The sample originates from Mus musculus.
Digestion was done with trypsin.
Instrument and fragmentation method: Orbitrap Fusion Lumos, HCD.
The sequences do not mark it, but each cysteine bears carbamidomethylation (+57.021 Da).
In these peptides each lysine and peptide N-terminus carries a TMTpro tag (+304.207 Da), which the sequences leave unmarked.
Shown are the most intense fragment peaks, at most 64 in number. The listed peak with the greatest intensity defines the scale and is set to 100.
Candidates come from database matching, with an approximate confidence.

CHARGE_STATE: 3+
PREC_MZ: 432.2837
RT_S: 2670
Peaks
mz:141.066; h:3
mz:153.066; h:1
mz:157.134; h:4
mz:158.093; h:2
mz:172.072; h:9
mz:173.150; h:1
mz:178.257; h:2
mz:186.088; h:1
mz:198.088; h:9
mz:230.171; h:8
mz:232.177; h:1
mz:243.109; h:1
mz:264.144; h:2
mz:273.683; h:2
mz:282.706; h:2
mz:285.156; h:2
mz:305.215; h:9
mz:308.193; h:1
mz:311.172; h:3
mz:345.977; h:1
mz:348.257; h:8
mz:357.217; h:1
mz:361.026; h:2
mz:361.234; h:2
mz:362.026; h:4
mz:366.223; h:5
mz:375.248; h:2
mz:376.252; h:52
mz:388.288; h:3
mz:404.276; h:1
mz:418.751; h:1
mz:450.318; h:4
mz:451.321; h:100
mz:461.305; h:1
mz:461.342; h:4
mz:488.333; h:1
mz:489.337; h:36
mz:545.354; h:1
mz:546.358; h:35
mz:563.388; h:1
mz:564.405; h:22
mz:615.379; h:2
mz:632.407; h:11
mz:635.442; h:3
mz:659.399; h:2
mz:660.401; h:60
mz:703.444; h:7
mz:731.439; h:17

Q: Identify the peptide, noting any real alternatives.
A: AIGNALK
Est. probability: 99%

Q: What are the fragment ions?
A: y1 451.321 | y2 564.405 | y2^2 282.706 | y3 635.442 | y4^2 375.248 | b1 376.252 | b2 489.337 | b3 546.358 | b4 660.401 | b5 731.439 | a1 348.257 | a2 461.342 | a4 632.407 | a5 703.444 | internal NA-CO 158.093 | internal GN 172.072 | internal NA 186.088 | internal GNA 243.109 | internal IGN 285.156 | cleaved tag 305.215

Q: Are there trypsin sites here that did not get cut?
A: No.

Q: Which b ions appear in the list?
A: b1, b2, b3, b4 and b5.

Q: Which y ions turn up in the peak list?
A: y1, y2, y3 and y4.